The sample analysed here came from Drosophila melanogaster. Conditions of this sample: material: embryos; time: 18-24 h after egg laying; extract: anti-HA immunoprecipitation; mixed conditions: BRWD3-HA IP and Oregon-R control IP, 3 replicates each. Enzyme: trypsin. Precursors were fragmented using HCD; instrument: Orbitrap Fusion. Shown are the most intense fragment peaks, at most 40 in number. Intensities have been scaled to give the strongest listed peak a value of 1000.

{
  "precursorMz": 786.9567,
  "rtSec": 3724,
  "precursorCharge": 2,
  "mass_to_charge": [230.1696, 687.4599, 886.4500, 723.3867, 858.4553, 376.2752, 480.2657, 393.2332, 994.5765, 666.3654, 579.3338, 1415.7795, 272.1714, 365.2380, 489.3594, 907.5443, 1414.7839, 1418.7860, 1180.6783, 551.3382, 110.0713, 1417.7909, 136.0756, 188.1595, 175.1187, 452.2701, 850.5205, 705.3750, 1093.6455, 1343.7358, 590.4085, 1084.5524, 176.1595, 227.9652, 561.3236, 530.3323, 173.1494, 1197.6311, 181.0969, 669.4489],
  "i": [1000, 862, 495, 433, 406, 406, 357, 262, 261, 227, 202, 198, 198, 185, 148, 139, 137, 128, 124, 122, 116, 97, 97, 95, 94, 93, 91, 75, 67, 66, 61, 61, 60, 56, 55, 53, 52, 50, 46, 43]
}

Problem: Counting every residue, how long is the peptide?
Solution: Residues: 10.

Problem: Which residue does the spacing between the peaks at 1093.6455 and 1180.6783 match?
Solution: With a residue mass of 87.0320, serine (S) matches the gap of 87.0328.

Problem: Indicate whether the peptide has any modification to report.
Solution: Yes, it bears a TMT 6/10/11-plex tag on the N-terminus and a TMT 6/10/11-plex tag on K10.

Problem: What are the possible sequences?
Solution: [+229.1629]-YSVSGYPTLK[+229.1629], 99%

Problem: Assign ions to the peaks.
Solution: 136.0756 imm(Y), 230.1696 intact tag, 365.2380 a1+, 376.2752 y1+, 393.2332 b1+, 452.2701 a2+, 480.2657 b2+, 489.3594 y2+, 551.3382 a3+, 561.3236 b3-H2O+, 579.3338 b3+, 590.4085 y3+, 666.3654 b4+, 669.4489 y4-H2O+, 687.4599 y4+, 705.3750 b5-H2O+, 723.3867 b5+, 850.5205 y5+, 858.4553 a6+, 886.4500 b6+, 907.5443 y6+, 994.5765 y7+, 1084.5524 b8+, 1093.6455 y8+, 1180.6783 y9+, 1197.6311 b9+

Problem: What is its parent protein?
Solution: Protein disulfide-isomerase (Q9TWZ1), residues 93 to 102; it is shared, with other genes numbering 1.